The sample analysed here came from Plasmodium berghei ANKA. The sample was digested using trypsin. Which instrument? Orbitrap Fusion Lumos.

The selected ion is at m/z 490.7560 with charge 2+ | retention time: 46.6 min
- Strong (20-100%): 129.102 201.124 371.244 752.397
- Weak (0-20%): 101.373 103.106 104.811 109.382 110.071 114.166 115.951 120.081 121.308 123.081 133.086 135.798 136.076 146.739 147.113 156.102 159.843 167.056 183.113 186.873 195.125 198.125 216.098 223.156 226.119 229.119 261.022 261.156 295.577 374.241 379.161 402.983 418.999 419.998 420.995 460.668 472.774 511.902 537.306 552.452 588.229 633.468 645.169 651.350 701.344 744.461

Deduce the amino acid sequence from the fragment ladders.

The precursor's neutral mass is 979.497 Da, given m/z 490.7560 and charge 2+.

y ladder from the C-terminus, baseline water + proton = 19.018:
y1 147.113: +128.095 = K
y2 261.156: +114.043 = N
y3 374.241: +113.085 = L/I
y4 537.306: +163.065 = Y
y5 651.350: +114.044 = N
y6 752.397: +101.047 = T
The gap from the last y ion to the whole peptide (MH+) is 228.11, which corresponds to possibly D + L/I, or E + V, or M + P

These singly charged ions give only part of the sequence: [gap 228.11]TNYLNK. L = Leu or Ile.

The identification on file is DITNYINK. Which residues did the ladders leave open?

228.11: DI, 228.111 by calculation
Its calculated mass is 979.497 Da, and the precursor gives 979.497.

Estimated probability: 99%
Fragment ions: y1-H2O = 129.102, imm(Y) = 136.076, y1 = 147.113, a2 = 201.124, int(TN) = 216.098, b2 = 229.119, y2 = 261.156, y3 = 374.241, int(TNY) = 379.161, y4 = 537.306, y5 = 651.350, y6 = 752.397